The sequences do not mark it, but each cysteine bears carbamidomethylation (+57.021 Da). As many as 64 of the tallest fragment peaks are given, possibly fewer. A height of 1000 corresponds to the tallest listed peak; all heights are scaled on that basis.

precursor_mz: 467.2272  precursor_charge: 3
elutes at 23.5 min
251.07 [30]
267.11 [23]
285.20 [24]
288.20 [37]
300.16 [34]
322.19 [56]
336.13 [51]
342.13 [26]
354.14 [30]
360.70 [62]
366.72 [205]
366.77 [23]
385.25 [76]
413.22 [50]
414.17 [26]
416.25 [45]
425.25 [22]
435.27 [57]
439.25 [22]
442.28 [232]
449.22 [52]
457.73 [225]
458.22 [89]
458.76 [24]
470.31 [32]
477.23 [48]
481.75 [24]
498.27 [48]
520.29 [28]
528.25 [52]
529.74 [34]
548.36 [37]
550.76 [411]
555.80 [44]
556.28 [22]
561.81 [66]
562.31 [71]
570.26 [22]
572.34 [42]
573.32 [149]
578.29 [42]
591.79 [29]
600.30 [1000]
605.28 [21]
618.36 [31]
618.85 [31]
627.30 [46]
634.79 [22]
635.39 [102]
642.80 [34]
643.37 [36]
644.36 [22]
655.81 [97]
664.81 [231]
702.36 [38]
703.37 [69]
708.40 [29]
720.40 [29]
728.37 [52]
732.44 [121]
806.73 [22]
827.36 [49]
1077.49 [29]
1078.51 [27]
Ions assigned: [(288.20, "y_2"), (385.25, "y_3"), (442.28, "y_4"), (573.32, "y_5"), (477.23, "y_8^2"), (550.76, "y_9^2"), (600.30, "y_10^2"), (664.81, "y_11^2"), (300.16, "b_3"), (827.36, "b_7"), (425.25, "y_4-17"), (591.79, "y_10-17^2"), (655.81, "y_11-18^2")]
ID: AEVFQTEMGPLR with a sodium ion in place of a proton (+21.982 Da); the site is not settled [90%]
From protein: diguanylate cyclase (MXAN_3705, Q1D632); Protein's organism: Myxococcus xanthus; Precursor neutral mass: 1398.660 Da

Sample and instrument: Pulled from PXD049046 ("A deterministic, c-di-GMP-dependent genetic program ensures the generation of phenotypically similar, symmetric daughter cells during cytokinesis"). The biological material was derived from Myxococcus xanthus. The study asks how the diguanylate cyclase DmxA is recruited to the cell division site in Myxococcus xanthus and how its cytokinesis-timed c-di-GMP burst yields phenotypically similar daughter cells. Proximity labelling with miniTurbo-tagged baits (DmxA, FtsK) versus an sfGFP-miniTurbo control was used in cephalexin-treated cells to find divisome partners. Sample conditions: material: cells; treatment: biotin 100 µM and cephalexin 35 µg/ml; time: 4 h; medium: 1% CTT liquid medium; extract: streptavidin enrichment of biotinylated proteins, on-bead tryptic digest. Proteolysis was carried out with trypsin. Measured on Orbitrap Exploris 480 (HCD).